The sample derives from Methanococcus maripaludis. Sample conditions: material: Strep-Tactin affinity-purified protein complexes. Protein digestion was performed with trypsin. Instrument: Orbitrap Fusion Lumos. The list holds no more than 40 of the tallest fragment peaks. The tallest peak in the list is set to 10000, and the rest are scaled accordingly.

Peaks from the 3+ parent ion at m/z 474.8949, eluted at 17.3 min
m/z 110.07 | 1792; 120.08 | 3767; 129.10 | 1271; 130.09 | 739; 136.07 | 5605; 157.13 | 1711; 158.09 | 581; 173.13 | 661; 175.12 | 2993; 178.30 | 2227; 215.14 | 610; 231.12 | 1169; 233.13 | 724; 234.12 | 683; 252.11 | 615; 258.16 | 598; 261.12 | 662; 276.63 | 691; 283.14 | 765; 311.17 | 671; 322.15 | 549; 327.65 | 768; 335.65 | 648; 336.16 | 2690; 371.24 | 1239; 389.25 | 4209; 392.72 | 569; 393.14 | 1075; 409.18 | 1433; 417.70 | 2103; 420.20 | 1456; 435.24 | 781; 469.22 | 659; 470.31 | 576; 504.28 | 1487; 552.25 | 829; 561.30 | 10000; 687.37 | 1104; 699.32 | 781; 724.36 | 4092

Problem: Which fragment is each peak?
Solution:
- y1, 175.12
- y3, 389.25
- y4, 504.28
- y5, 561.30
- y6, 724.36
- b5, 552.25
- b5^2+, 276.63
- b6, 699.32
- y1-NH3, 158.09
- y3-H2O, 371.24
- b3-H2O, 283.14
- b4-H2O, 420.20
- parent-NH3^3+, 469.22
- TL internal, 215.14
- HN internal, 252.11
- imm(H), 110.07
- imm(F), 120.08
- imm(Y), 136.07

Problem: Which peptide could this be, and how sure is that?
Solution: DGKHNFYGDTLR
How sure: high

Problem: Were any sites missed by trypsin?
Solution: 1 missed: after K3.

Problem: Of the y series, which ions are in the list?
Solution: y1, y3, y4, y5 and y6.

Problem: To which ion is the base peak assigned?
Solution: m/z: 561.30 | Ion: y5 | Description: the last 5 residues (GDTLR), charge 1+